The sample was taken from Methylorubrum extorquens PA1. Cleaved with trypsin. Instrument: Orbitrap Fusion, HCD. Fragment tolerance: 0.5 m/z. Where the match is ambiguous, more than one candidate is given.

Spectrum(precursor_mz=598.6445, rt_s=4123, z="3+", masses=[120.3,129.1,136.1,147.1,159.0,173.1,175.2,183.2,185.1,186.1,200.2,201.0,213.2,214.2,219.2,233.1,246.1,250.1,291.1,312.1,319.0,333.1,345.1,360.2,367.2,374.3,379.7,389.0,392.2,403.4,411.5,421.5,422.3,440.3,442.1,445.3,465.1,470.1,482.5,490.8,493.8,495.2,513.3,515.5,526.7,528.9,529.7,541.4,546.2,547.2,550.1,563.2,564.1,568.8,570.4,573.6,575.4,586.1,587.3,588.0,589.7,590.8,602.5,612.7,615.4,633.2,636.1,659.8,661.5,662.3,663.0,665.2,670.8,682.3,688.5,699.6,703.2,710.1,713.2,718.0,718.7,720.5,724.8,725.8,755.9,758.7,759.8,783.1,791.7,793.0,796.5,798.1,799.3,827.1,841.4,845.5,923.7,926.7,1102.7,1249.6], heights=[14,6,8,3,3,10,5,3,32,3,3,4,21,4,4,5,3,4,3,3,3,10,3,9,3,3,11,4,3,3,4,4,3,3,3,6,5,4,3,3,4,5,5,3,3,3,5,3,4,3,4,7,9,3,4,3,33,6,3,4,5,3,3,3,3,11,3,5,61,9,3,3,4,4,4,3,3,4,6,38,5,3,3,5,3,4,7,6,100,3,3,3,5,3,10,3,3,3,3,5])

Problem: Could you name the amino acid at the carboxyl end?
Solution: Arginine, symbol R.

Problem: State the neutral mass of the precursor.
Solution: 1792.912 Da = 3 × (m/z − 1.00728).

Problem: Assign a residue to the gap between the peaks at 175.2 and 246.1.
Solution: The residue matching the gap of 70.9 is alanine (A), residue mass 71.0.

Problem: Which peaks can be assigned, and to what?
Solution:
y1 +R 175.2
y2 +A 246.1
y3 +S 333.1
y7^2+ 379.7
y10^2+ +YID 575.4
y11^2+ +D 633.2
y12^2+ +G 661.5
y13^2+ +L 718.0
y14^2+ +F 791.7
y15^2+ +V 841.4
b2 +LV 213.2
b3 +F 360.2
b11 1249.6
a2 185.1
imm F 120.3
imm Y 136.1

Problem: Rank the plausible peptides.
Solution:
- LVFLGDYIDRGPDSAR - 0.99

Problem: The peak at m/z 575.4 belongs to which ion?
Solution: For m/z 575.4, the assignment is y10^2+: the last 10 residues (YIDRGPDSAR), charge 2+.

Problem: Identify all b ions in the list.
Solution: b2, b3 and b11.

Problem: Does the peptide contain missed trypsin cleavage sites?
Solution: Yes: after R10 (1 in all).